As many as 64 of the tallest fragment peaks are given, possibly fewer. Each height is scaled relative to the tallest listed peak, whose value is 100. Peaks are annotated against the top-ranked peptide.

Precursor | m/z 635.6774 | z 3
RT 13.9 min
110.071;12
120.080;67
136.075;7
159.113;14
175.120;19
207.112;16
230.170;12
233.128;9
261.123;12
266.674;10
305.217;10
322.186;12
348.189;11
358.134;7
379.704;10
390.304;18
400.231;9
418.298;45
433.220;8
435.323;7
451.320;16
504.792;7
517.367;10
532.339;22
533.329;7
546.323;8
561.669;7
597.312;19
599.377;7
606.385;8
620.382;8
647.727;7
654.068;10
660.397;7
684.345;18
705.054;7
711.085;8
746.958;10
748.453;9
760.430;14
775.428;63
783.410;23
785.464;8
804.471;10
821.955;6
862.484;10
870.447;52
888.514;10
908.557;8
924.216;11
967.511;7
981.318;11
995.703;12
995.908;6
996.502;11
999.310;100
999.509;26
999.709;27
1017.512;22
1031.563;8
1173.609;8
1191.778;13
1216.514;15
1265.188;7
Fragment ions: imm. F 120.08 | b4 775.43 | y7 870.45 | b1 418.30 | y8-H2O 999.51 | y6 783.41 | y8 1017.51 | b2 532.34 | y4 597.31 | y1 175.12 | a1 390.30 | y5 684.35 | y2 322.19 | internal-LFS 348.19 | b5 888.51 | y3-NH3 433.22 | b3 660.40 | internal-NQD 358.13
Proposed sequence: (+304.21)-LNQDLFSVSFQFR
Conf.: very high, 99%
Close rivals: nothing close
Modified residues: a TMTpro tag on the N-terminus; Calculated mass: 1904.0117 Da; Error: -0.7 ppm; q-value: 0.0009; Protein match: Contactin-associated protein-like 2 (CNTNAP2, Q9UHC6); Location: 390-402; Protein's organism: Homo sapiens; Neutral mass: 1904.010 Da; Order not shown by the fragments: F10-Q11

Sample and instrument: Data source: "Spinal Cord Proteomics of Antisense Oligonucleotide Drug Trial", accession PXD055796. Taxon: Homo sapiens. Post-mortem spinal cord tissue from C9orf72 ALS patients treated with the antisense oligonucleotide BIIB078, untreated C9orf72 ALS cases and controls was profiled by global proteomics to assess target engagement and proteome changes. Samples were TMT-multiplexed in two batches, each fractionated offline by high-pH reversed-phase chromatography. Protease for the digest: trypsin. Fragmentation by HCD; spectra measured on Orbitrap Astral.